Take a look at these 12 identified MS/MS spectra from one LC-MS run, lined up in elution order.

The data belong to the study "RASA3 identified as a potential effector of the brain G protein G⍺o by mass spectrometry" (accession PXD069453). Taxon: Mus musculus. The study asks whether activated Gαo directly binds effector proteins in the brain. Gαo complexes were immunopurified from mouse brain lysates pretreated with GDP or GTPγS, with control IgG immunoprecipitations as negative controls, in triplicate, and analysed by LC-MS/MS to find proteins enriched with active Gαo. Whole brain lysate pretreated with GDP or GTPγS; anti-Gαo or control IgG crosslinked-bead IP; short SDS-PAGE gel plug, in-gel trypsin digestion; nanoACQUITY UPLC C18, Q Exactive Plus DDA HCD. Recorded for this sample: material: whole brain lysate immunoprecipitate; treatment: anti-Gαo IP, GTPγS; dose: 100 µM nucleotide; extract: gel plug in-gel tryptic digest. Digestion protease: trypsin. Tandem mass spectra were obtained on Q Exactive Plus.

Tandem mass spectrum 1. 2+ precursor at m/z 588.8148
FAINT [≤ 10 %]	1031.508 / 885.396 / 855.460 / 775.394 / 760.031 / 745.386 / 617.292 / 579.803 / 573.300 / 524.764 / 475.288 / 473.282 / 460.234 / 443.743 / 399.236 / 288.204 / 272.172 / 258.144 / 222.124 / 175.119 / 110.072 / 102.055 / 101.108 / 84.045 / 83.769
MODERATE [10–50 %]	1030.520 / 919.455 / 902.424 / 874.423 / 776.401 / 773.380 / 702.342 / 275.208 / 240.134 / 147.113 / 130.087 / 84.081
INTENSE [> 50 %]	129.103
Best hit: RLESSEAEKK
Assignment confidence: 0.99
Elemental formula: C48H85N15O19
Protein's organism: Mus musculus
Peak identities:
m/z 147.113: y1
m/z 275.208: y2
m/z 475.288: y4
m/z 399.236: b3
m/z 573.300: b5
m/z 702.342: b6
m/z 773.380: b7
m/z 902.424: b8
m/z 1030.520: b9
m/z 129.103: y1-H2O
m/z 130.087: y1-NH3
m/z 885.396: b8-NH3
m/z 745.386: a7
m/z 874.423: a8
m/z 84.045: imm. E-H2O
m/z 84.081: imm. K-NH3
m/z 101.108: imm. K
m/z 102.055: imm. E

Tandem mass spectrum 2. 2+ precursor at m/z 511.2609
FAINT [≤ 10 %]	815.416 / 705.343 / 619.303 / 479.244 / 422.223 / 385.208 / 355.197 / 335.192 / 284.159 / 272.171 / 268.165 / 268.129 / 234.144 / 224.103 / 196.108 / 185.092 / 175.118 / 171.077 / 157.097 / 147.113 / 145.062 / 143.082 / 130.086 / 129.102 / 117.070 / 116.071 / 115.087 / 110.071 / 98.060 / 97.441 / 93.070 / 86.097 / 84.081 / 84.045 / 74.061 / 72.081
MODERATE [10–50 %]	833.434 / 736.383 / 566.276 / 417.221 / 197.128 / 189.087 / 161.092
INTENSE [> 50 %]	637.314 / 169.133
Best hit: TSPVASGSTSK
Assignment confidence: 0.99
Elemental formula: C41H72N12O18
Protein's organism: Mus musculus
Peak identities:
m/z 147.113: y1
m/z 234.144: y2
m/z 335.192: y3
m/z 422.223: y4
m/z 479.244: y5
m/z 566.276: y6
m/z 637.314: y7
m/z 736.383: y8
m/z 833.434: y9
m/z 417.221: y9²⁺
m/z 189.087: b2
m/z 385.208: b4
m/z 129.102: y1-H2O
m/z 130.086: y1-NH3
m/z 619.303: y7-H2O
m/z 171.077: b2-H2O
m/z 268.129: b3-H2O
m/z 74.061: a1
m/z 161.092: a2
m/z 145.062: SG internal
m/z 157.097: SP-CO internal
m/z 169.133: PV-CO internal
m/z 185.092: SP internal
m/z 197.128: PV internal
m/z 268.165: PVA internal
m/z 284.159: SPV internal
m/z 355.197: SPVA internal
m/z 72.081: imm. V
m/z 84.081: imm. K-NH3

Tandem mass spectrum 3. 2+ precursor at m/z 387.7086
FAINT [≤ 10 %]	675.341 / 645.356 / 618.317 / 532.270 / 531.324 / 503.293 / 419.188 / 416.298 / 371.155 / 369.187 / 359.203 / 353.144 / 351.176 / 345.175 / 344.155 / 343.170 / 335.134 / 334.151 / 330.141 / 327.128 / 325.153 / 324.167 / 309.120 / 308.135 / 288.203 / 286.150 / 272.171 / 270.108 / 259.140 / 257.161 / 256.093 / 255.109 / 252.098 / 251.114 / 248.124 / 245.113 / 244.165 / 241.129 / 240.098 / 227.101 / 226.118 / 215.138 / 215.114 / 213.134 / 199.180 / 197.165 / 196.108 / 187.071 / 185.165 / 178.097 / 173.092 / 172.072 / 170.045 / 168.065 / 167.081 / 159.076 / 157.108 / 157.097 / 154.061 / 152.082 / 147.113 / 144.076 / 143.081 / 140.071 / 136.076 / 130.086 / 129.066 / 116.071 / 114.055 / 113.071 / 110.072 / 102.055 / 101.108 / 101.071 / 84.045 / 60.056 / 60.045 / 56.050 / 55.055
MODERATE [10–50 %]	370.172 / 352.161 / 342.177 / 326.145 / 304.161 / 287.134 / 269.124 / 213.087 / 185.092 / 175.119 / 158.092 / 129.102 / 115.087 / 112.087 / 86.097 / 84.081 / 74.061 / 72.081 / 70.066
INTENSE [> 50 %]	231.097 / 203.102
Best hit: VGDTNLR
Assignment confidence: 0.95
Elemental formula: C31H55N11O12
Protein's organism: Mus musculus
Peak identities:
m/z 175.119: y1
m/z 288.203: y2
m/z 503.293: y4
m/z 618.317: y5
m/z 675.341: y6
m/z 157.097: b2
m/z 157.108: y1-H2O
m/z 158.092: y1-NH3
m/z 129.102: a2
m/z 72.081: imm. V
m/z 74.061: imm. T
m/z 86.097: imm. L/I
m/z 112.087: imm. R-NH3

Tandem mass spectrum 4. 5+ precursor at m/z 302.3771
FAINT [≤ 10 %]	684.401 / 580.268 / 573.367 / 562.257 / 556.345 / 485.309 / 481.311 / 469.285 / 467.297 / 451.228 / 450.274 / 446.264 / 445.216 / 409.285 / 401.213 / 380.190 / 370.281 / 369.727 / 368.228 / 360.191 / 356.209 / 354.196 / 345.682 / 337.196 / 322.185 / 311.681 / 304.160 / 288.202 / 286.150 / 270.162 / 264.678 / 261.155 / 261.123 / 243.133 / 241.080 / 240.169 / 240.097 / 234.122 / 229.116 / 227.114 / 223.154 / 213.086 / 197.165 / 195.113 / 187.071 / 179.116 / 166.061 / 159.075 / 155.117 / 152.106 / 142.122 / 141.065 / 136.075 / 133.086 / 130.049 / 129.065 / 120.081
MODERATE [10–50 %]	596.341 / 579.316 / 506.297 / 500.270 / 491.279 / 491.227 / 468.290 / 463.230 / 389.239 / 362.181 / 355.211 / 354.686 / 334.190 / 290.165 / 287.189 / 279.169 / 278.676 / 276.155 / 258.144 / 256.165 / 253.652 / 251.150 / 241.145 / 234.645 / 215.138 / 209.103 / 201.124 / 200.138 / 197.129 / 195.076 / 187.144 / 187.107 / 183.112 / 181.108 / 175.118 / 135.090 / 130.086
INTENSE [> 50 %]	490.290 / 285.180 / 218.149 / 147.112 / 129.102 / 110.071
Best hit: KKLDAQVQELHAK
Assignment confidence: 0.99
Elemental formula: C66H114N20O20
Protein's organism: Mus musculus
Peak identities:
m/z 147.112: y1
m/z 218.149: y2
m/z 355.211: y3
m/z 468.290: y4
m/z 129.102: b2²⁺
m/z 370.281: b3
m/z 485.309: b4
m/z 556.345: b5
m/z 278.676: b5²⁺
m/z 684.401: b6
m/z 130.086: y1-NH3
m/z 200.138: y2-H2O
m/z 201.124: y2-NH3
m/z 337.196: y3-H2O
m/z 290.165: y5-H2O²⁺
m/z 354.196: y6-H2O²⁺
m/z 354.686: y6-NH3²⁺
m/z 240.169: b2-NH3
m/z 467.297: b4-H2O
m/z 234.645: b4-NH3²⁺
m/z 270.162: b5-NH3²⁺
m/z 334.190: b6-NH3²⁺
m/z 322.185: LHA internal
m/z 362.181: ELH-H2O internal
m/z 380.190: ELH internal
m/z 451.228: ELHA internal
m/z 110.071: imm. H

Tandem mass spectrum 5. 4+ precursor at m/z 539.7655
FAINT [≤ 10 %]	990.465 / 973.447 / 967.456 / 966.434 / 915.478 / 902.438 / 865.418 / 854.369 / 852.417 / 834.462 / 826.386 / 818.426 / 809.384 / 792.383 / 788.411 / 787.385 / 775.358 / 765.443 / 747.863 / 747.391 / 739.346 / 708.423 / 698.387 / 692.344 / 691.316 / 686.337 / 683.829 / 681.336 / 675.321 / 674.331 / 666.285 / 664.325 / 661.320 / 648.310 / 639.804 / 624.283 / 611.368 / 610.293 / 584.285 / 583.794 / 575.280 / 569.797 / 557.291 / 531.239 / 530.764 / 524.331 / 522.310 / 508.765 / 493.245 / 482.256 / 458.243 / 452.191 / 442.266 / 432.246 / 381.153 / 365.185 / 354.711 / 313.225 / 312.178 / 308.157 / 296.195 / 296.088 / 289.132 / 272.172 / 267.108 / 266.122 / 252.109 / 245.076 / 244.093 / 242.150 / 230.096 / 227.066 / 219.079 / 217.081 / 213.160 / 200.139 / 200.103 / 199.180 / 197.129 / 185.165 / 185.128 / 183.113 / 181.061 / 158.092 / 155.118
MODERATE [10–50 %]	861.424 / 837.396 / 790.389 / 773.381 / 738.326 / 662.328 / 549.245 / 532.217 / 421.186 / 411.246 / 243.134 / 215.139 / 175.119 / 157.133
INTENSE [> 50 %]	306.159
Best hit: KALEDETKNHEAQIQDMR
Assignment confidence: 0.99
Elemental formula: C88H146N28O33S
Protein's organism: Mus musculus
Peak identities:
m/z 175.119: y1
m/z 306.159: y2
m/z 421.186: y3
m/z 549.245: y4
m/z 662.328: y5
m/z 790.389: y6
m/z 861.424: y7
m/z 990.465: y8
m/z 200.139: b2
m/z 313.225: b3
m/z 442.266: b4
m/z 557.291: b5
m/z 686.337: b6
m/z 787.385: b7
m/z 915.478: b8
m/z 458.243: b8²⁺
m/z 583.794: b10²⁺
m/z 648.310: b11²⁺
m/z 683.829: b12²⁺
m/z 747.863: b13²⁺
m/z 661.320: b17³⁺
m/z 158.092: y1-NH3
m/z 289.132: y2-NH3
m/z 531.239: y4-H2O
m/z 532.217: y4-NH3
m/z 266.122: y4-H2O²⁺
m/z 973.447: y8-NH3
m/z 183.113: b2-NH3
m/z 296.195: b3-NH3
m/z 575.280: b10-NH3²⁺
m/z 639.804: b11-NH3²⁺
m/z 675.321: b12-NH3²⁺
m/z 739.346: b13-NH3²⁺
m/z 157.133: AL-CO internal
m/z 185.128: AL internal
m/z 200.103: AQ internal
m/z 215.139: LE-CO internal
m/z 217.081: ED-CO internal
m/z 227.066: ED-H2O internal
m/z 242.150: QI internal
m/z 243.134: LE internal
m/z 244.093: QD internal
m/z 245.076: ED internal
m/z 252.109: NH internal
m/z 267.108: HE internal
m/z 381.153: NHE internal
m/z 452.191: NHEA internal

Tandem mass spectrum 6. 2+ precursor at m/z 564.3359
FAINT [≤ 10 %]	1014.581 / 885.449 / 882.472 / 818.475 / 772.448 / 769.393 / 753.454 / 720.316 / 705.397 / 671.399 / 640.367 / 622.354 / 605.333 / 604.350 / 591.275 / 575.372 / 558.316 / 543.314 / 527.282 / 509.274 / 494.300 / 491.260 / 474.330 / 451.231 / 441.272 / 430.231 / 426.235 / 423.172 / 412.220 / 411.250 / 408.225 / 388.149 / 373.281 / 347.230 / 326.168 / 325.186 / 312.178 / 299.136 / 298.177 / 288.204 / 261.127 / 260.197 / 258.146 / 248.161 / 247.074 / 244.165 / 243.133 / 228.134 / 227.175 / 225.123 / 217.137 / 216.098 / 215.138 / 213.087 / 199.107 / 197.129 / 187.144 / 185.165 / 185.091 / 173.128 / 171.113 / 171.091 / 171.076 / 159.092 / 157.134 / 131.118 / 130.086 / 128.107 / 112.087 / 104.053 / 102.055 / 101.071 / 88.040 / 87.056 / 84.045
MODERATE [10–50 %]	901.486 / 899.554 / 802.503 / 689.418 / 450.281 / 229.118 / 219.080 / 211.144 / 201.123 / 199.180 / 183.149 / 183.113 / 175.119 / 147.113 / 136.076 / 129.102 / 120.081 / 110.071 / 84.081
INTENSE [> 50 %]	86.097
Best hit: LDPINTTLLK
Assignment confidence: 0.99
Elemental formula: C51H90N12O16
Protein's organism: Mus musculus
Peak identities:
m/z 147.113: y1
m/z 260.197: y2
m/z 373.281: y3
m/z 474.330: y4
m/z 575.372: y5
m/z 689.418: y6
m/z 802.503: y7
m/z 899.554: y8
m/z 450.281: y8²⁺
m/z 1014.581: y9
m/z 229.118: b2
m/z 326.168: b3
m/z 129.102: y1-H2O
m/z 130.086: y1-NH3
m/z 441.272: y8-H2O²⁺
m/z 201.123: a2
m/z 298.177: a3
m/z 183.149: PI-CO internal
m/z 185.091: DP-CO internal
m/z 187.144: TL-CO internal
m/z 197.129: TL-H2O internal
m/z 199.180: LL-CO internal
m/z 211.144: PI internal
m/z 213.087: DP internal
m/z 215.138: TL internal
m/z 216.098: NT internal
m/z 227.175: LL internal
m/z 228.134: IN internal
m/z 325.186: PIN internal
m/z 426.235: PINT internal
m/z 430.231: INTT internal
m/z 527.282: PINTT internal
m/z 640.367: PINTTL internal
m/z 84.081: imm. K-NH3
m/z 86.097: imm. L/I
m/z 87.056: imm. N
m/z 88.040: imm. D

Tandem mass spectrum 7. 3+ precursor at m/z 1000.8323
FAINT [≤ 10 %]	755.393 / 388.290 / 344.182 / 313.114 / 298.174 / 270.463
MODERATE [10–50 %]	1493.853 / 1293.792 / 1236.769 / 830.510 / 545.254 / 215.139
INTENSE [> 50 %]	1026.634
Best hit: TLENSPISSC[Carbamidomethyl]DTSDAEGPLPVNSAAVLKK
Assignment confidence: 0.90
Elemental formula: C126H210N34O48S
Protein's organism: Mus musculus
Peak identities:
m/z 388.290: y3
m/z 830.510: y8
m/z 1026.634: y10
m/z 1236.769: y12
m/z 1293.792: y13
m/z 1493.853: y15
m/z 215.139: b2
m/z 344.182: b3
m/z 545.254: b5
m/z 755.393: b7
m/z 298.174: SPI internal

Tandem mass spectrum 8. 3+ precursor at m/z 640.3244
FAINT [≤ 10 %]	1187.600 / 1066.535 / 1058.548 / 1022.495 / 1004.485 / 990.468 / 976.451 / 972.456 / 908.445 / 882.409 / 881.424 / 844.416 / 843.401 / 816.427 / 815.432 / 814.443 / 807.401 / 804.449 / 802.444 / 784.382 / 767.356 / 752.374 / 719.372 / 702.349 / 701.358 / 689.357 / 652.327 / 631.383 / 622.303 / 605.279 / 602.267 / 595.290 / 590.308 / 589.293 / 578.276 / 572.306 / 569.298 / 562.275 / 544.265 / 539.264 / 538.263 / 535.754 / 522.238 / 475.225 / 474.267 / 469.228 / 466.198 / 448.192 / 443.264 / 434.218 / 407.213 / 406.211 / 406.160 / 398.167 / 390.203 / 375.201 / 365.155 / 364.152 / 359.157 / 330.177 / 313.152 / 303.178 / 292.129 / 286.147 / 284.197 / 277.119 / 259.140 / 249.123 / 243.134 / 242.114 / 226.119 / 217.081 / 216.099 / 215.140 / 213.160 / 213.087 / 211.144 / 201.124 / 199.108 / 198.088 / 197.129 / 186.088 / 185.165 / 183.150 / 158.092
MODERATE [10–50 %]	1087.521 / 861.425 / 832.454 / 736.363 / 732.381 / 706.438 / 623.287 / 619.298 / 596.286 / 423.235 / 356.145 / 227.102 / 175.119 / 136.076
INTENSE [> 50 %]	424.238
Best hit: SNKLEFLPEEIGQMQR
Assignment confidence: 0.90
Elemental formula: C83H135N23O27S
Protein's organism: Mus musculus
Peak identities:
m/z 175.119: y1
m/z 303.178: y2
m/z 434.218: y3
m/z 562.275: y4
m/z 619.298: y5
m/z 732.381: y6
m/z 861.425: y7
m/z 990.468: y8
m/z 1087.521: y9
m/z 544.265: y9²⁺
m/z 330.177: b3
m/z 443.264: b4
m/z 572.306: b5
m/z 719.372: b6
m/z 832.454: b7
m/z 1058.548: b9
m/z 1187.600: b10
m/z 158.092: y1-NH3
m/z 602.267: y5-NH3
m/z 972.456: y8-H2O
m/z 535.754: y9-NH3²⁺
m/z 313.152: b3-NH3
m/z 701.358: b6-H2O
m/z 702.349: b6-NH3
m/z 814.443: b7-H2O
m/z 815.432: b7-NH3
m/z 356.145: PEE internal
m/z 390.203: LEF internal
m/z 469.228: LPEE internal
Apparently also in the isolation window: KDDPLTNLNTAFDVAER (3+, m/z 640.32): b3 359.157, y3 375.201, y4 474.267, y5 589.293, y6 736.363, b7 784.382, y7 807.401, y8 908.445, y9 1022.495

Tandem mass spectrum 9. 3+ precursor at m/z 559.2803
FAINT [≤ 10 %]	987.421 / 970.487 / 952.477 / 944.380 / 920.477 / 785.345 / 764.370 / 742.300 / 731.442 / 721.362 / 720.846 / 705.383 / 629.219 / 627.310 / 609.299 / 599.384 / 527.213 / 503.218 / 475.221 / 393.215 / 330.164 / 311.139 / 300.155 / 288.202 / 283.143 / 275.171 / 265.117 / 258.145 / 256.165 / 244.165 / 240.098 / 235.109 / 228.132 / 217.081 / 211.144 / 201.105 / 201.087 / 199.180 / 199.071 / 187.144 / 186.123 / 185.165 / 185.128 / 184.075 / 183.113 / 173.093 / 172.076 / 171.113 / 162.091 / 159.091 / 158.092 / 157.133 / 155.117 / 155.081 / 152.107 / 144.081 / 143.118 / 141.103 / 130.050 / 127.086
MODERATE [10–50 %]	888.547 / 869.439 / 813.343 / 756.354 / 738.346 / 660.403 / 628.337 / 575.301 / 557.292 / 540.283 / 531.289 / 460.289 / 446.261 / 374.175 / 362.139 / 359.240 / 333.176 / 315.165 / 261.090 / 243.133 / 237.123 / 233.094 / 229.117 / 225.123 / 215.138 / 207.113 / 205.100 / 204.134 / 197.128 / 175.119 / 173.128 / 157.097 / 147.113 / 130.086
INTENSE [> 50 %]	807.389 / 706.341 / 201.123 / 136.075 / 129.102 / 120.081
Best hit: KTYFSELTMELEGK
Assignment confidence: 0.99
Elemental formula: C75H118N16O25S
Protein's organism: Mus musculus
Peak identities:
m/z 147.113: y1
m/z 204.134: y2
m/z 333.176: y3
m/z 446.261: y4
m/z 575.301: y5
m/z 706.341: y6
m/z 807.389: y7
m/z 920.477: y8
m/z 393.215: b3
m/z 540.283: b4
m/z 627.310: b5
m/z 756.354: b6
m/z 869.439: b7
m/z 970.487: b8
m/z 129.102: y1-H2O
m/z 130.086: y1-NH3
m/z 186.123: y2-H2O
m/z 315.165: y3-H2O
m/z 557.292: y5-H2O
m/z 609.299: b5-H2O
m/z 738.346: b6-H2O
m/z 952.477: b8-H2O
m/z 187.144: LT-CO internal
m/z 197.128: LT-H2O internal
m/z 199.071: SE-H2O internal
m/z 205.100: TM-CO internal
m/z 207.113: FS-CO internal
m/z 215.138: LT internal
m/z 217.081: SE internal
m/z 225.123: EL-H2O internal
m/z 233.094: TM internal
m/z 235.109: FS internal
m/z 237.123: TY-CO internal
m/z 243.133: EL internal
m/z 261.090: ME internal
m/z 265.117: TY internal
m/z 283.143: YF-CO internal
m/z 300.155: LEG internal
m/z 311.139: YF internal
m/z 330.164: SEL internal
m/z 362.139: TME internal
m/z 374.175: MEL internal
m/z 475.221: ELTM internal
m/z 503.218: MELE internal
m/z 527.213: YFSE internal
m/z 120.081: imm. F
m/z 136.075: imm. Y

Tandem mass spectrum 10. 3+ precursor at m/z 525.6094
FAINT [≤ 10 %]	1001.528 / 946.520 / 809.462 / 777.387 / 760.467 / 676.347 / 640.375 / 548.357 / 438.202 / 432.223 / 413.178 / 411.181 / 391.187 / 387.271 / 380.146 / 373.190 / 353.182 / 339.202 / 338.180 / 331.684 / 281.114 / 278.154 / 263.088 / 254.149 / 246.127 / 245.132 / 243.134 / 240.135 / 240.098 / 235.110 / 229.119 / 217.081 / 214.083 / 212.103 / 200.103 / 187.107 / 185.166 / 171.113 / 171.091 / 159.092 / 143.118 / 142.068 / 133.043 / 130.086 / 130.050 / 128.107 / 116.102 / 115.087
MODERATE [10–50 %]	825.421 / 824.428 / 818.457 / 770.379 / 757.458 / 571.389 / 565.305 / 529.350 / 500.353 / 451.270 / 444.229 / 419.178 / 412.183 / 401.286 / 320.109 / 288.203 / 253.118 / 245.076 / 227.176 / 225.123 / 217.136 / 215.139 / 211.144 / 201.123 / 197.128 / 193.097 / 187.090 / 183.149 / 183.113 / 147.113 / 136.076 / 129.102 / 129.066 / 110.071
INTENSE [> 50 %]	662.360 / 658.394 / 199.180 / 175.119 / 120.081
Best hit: MMGVPLQC[Carbamidomethyl]SALLVR
Assignment confidence: 0.90
Competing matches: ELGSSVDEVEQLIR isolated at M+1 (prob. 0.05)
The fragments do not clearly separate these candidates.
Elemental formula: C67H119N19O18S3
Protein's organism: Mus musculus
Peak identities (best match):
m/z 175.119: y1
m/z 387.271: y3
m/z 500.353: y4
m/z 571.389: y5
m/z 818.457: y7
m/z 946.520: y8
m/z 263.088: b2
m/z 320.109: b3
m/z 419.178: b4
m/z 245.076: b2-H2O
m/z 133.043: imm. C(cam)

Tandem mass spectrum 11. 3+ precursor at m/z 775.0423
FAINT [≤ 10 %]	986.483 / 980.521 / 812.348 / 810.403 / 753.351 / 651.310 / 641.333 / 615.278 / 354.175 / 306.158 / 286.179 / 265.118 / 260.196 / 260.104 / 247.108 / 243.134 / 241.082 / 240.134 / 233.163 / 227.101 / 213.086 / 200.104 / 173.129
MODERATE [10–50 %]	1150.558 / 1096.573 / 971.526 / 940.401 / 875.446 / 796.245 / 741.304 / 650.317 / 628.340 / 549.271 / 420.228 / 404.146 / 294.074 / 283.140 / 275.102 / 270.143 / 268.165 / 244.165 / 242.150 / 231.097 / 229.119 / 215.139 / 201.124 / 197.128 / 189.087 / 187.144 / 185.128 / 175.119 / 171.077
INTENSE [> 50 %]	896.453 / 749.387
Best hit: STVPANAEEEAQSLFVTEC[Carbamidomethyl]IK
Assignment confidence: 0.90
Elemental formula: C99H159N25O37S
Protein's organism: Mus musculus
Peak identities:
m/z 260.196: y2
m/z 420.228: y3
m/z 549.271: y4
m/z 650.317: y5
m/z 749.387: y6
m/z 896.453: y7
m/z 1096.573: y9
m/z 189.087: b2
m/z 641.333: b7
m/z 171.077: b2-H2O
m/z 270.143: b3-H2O
m/z 173.129: TV-CO internal
m/z 197.128: VP internal
m/z 200.104: AQ internal
m/z 201.124: TV internal
m/z 213.086: TE-H2O internal
m/z 231.097: TE internal
m/z 268.165: VPA internal
m/z 283.140: PAN internal
m/z 354.175: PANA internal

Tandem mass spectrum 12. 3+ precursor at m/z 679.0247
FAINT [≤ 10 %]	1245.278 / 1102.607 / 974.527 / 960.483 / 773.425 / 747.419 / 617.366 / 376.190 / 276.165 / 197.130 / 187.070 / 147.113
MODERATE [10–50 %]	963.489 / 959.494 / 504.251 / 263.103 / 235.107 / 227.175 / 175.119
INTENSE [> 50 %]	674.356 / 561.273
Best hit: DFLGQAFLALGEVIGGQGSR
Assignment confidence: 0.90
Elemental formula: C91H143N25O28
Protein's organism: Mus musculus
Peak identities:
m/z 175.119: y1
m/z 504.251: y5
m/z 674.356: y7
m/z 773.425: y8
m/z 959.494: y10
m/z 263.103: b2
m/z 376.190: b3
m/z 561.273: b5
m/z 963.489: b9
m/z 235.107: a2
m/z 187.070: GE internal